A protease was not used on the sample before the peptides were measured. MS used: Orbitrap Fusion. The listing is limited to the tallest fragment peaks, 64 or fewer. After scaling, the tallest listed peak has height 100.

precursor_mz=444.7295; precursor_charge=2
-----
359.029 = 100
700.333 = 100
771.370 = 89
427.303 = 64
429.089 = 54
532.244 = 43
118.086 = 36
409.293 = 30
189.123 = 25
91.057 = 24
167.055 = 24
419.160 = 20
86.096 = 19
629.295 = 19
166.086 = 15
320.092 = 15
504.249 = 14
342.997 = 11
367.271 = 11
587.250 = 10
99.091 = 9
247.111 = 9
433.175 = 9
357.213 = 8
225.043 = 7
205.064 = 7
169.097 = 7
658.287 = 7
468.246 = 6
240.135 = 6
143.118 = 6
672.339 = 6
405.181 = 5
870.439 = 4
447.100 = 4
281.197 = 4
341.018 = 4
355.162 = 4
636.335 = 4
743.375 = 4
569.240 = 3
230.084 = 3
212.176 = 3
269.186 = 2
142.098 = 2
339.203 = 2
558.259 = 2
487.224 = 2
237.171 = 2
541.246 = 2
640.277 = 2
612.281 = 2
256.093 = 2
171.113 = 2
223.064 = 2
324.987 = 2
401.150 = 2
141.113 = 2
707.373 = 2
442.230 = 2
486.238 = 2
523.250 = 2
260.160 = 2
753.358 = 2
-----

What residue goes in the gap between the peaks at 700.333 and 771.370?
Here the gap is 71.037, a match for alanine (A) with its residue mass of 71.037.

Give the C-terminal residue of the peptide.
V, that is, valine.

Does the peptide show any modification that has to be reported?
Yes. Modification(s): oxidation on M2.

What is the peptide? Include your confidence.
VM(ox)GDIPAAV
ID confidence: 99%

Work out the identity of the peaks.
{"86.096": "L/I immonium", "118.086": "y1", "169.097": "int(PA)", "171.113": "y2-H2O", "189.123": "y2", "205.064": "int(M(ox)G)", "240.135": "b3-CH4SO", "247.111": "b2", "260.160": "y3", "320.092": "int(M(ox)GD)", "339.203": "y4-H2O", "355.162": "b4-CH4SO", "357.213": "y4", "401.150": "b4-H2O", "419.160": "b4", "433.175": "int(M(ox)GDI)", "468.246": "b5-CH4SO", "504.249": "a5", "532.244": "b5", "629.295": "b6", "636.335": "b7-CH4SO", "672.339": "a7", "700.333": "b7", "707.373": "b8-CH4SO", "743.375": "a8", "753.358": "b8-H2O", "771.370": "b8"}

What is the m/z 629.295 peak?
Peak m/z 629.295 -> b6: the first 6 residues (VMGDIP), charge 1+.

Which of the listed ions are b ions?
b2, b4, b5, b6, b7 and b8.